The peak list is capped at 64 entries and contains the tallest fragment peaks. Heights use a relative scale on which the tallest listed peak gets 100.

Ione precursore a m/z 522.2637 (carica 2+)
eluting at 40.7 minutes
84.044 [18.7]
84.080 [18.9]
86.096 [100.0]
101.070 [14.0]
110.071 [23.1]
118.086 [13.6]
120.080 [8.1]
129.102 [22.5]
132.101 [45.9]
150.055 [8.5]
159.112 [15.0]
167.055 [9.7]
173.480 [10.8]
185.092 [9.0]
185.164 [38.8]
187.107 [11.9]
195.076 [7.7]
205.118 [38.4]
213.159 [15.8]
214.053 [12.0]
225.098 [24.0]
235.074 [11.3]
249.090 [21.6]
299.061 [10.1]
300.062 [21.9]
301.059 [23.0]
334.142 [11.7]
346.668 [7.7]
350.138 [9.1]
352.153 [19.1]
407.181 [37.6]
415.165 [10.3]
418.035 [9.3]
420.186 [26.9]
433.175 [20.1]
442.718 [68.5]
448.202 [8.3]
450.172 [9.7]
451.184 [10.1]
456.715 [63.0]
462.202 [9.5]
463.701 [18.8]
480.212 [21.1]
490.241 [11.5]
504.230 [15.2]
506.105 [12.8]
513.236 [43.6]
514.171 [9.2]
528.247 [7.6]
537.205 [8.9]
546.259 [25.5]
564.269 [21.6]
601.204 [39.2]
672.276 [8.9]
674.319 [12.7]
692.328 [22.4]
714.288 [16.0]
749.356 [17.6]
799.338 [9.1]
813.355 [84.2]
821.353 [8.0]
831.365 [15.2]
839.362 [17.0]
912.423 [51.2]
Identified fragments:
132.101,y1
831.365,y7
213.159,b2
813.355,b7
407.181,b7(2+)
912.423,b8
456.715,b8(2+)
749.356,b7-64
448.202,b8-17(2+)
185.164,a2
514.171,int HM[+15.9949]ND
86.096,immonium L/I
110.071,immonium H
Likeliest peptide: VLSHM[+15.9949]NDVL
Certainty: 90%
Modified residues: oxidation on M5 | Chemical formula: C44H74N12O15S | Calculated mass: 1042.5117 Da | Cleavages seen: 3 of 8 | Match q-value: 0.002 | Protein: E3 ubiquitin-protein ligase RNF8 (RNF8, O76064) | Protein positions: 389-397 | Species: Homo sapiens | Neutral mass: 1042.513 Da | Order not shown by the fragments: V1-L2, S3-D7

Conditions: Organism(s): Homo sapiens. Experimental condition: run type: fraction series; strain: SK-N-MC expressing HLA-A*02:01; material: cells; health: Ewing sarcoma; treatment: interferon gamma; dose: 100 IU/mL; time: 24 h; extract: HLA class I peptides (bb7.2 immunoprecipitation); fraction: 10. No protease digestion was performed before the peptides were measured. The measurements used Orbitrap Fusion as the mass spectrometer and HCD for fragmentation.